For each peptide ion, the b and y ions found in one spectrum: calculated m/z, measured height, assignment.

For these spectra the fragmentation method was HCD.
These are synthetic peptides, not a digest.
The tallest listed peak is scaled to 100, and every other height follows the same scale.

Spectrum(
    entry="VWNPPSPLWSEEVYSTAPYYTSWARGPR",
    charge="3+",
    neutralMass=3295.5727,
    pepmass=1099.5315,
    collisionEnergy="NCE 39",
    ions={286.155: (100, "b2"), 1110.521: (68, "y19 2+"), 1308.630: (62, "y22 2+"), 1203.561: (59, "y20 2+"), 329.193: (55, "y3"), 1400.672: (52, "y24 2+"), 677.339: (45, "y11 2+"), 888.429: (45, "y15 2+"), 1353.670: (43, "y11"), 937.963: (43, "y16 2+"), 175.119: (40, "y1"), 1449.198: (38, "y25 2+"), 1002.484: (37, "y17 2+"), 400.198: (26, "b3"), 272.172: (25, "y2"), 1352.146: (23, "y23 2+"), 1067.005: (22, "y18 2+"), 806.897: (21, "y14 2+"), 712.857: (18, "y12 2+"), 1260.103: (16, "y21 2+"), 1293.626: (15, "b11"), 1424.707: (13, "y12"), 930.490: (10, "y8"), 763.381: (9, "y13 2+"), 1077.552: (8, "b9"), 829.443: (8, "y7"), 556.331: (8, "y5"), 547.281: (8, "y9 2+"), 1612.787: (7, "y14")}
)

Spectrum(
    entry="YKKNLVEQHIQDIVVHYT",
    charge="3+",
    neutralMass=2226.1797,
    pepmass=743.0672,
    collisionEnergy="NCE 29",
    ions={904.507: (100, "b15 2+"), 854.973: (72, "b14 2+"), 420.188: (54, "y3"), 968.518: (49, "y16 2+"), 805.438: (44, "b13 2+"), 292.166: (41, "b2"), 120.066: (38, "y1"), 748.896: (37, "b12 2+"), 283.129: (37, "y2"), 973.036: (28, "b16 2+"), 570.812: (26, "b9 2+"), 974.494: (24, "y8"), 731.409: (22, "y6"), 847.449: (18, "y14 2+"), 846.436: (17, "y7"), 612.822: (15, "y10 2+"), 790.907: (14, "y13 2+"), 1087.578: (13, "y9"), 519.256: (13, "y4"), 544.293: (10, "y9 2+"), 618.325: (8, "y5")}
)

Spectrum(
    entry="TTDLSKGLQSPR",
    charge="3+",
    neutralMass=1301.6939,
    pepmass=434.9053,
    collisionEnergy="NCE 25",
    ions={550.807: (100, "y10 2+"), 601.330: (25, "y11 2+"), 493.293: (19, "y9 2+"), 436.751: (17, "y8 2+"), 203.103: (15, "b2"), 657.368: (13, "y6"), 393.235: (6, "y7 2+"), 487.262: (5, "y4"), 359.204: (5, "y3"), 872.495: (3, "y8"), 318.130: (2, "b3"), 785.463: (2, "y7"), 600.346: (2, "y5"), 272.172: (2, "y2"), 329.188: (1, "y6 2+"), 244.135: (1, "y4 2+"), 431.214: (1, "b4"), 703.362: (1, "b7"), 816.446: (1, "b8"), 300.677: (1, "y5 2+"), 516.272: (1, "b10 2+"), 985.579: (1, "y9"), 180.106: (1, "y3 2+"), 518.246: (1, "b5"), 944.505: (1, "b9")}
)

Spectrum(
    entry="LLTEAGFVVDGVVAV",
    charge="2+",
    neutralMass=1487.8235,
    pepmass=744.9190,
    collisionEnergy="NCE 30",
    ions={189.123: (100, "y2"), 831.461: (46, "b8"), 1102.578: (43, "b11"), 118.086: (41, "y1"), 227.175: (36, "b2"), 328.223: (29, "b3"), 930.529: (23, "b9"), 1201.646: (23, "b12"), 732.393: (19, "b7"), 457.266: (18, "b4"), 288.192: (18, "y3")}
)

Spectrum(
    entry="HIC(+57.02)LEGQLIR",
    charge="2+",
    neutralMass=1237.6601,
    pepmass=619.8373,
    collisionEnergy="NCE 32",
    ions={988.524: (100, "y8"), 251.150: (36, "b2"), 1101.609: (28, "y9"), 828.494: (15, "y7"), 586.367: (15, "y5"), 715.410: (10, "y6"), 175.119: (9, "y1"), 411.181: (3, "b3"), 951.472: (2, "b8"), 838.388: (2, "b7"), 288.203: (2, "y2"), 524.265: (2, "b4"), 653.308: (2, "b5"), 401.287: (1, "y3"), 494.766: (1, "y8 2+"), 529.346: (1, "y4"), 1064.556: (1, "b9"), 710.329: (1, "b6"), 551.308: (1, "y9 2+"), 476.239: (1, "b8 2+")}
)

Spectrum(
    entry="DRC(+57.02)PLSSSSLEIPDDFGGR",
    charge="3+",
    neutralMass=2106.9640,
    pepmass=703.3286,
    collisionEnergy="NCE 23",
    ions={763.337: (100, "y7"), 616.782: (39, "b11 2+"), 382.172: (34, "y7 2+"), 673.324: (23, "b12 2+"), 876.421: (21, "y8"), 1232.558: (21, "b11"), 1005.464: (14, "y9"), 552.261: (8, "b10 2+"), 1345.642: (8, "b12"), 990.431: (7, "b9"), 438.714: (6, "y8 2+"), 642.303: (6, "b5"), 603.293: (4, "y11 2+"), 790.384: (4, "y15 2+"), 729.335: (3, "b6"), 666.284: (2, "y6"), 1103.515: (2, "b10"), 436.230: (2, "y4"), 903.399: (2, "b8"), 646.810: (1, "y12 2+"), 816.367: (1, "b7"), 551.257: (1, "y5"), 408.687: (1, "b7 2+"), 495.719: (1, "b9 2+"), 175.119: (1, "y1"), 272.135: (1, "b2")}
)

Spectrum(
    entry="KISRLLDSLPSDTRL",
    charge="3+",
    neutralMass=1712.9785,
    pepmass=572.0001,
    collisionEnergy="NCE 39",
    ions={389.251: (100, "y3"), 688.362: (94, "y6"), 591.310: (38, "y5"), 344.685: (27, "y6 2+"), 826.515: (27, "b7"), 913.547: (22, "b8"), 736.907: (11, "y13 2+"), 504.278: (11, "y4"), 793.449: (7, "y14 2+"), 888.479: (7, "y8"), 1026.631: (6, "b9"), 457.277: (6, "b8 2+"), 413.761: (5, "b7 2+"), 485.319: (4, "b4"), 711.488: (4, "b6"), 356.247: (2, "b6 2+"), 1003.505: (2, "y9"), 288.203: (2, "y2"), 132.102: (2, "y1"), 801.446: (2, "y7"), 598.404: (2, "b5"), 299.705: (1, "b5 2+"), 1116.589: (1, "y10"), 242.186: (1, "b2")}
)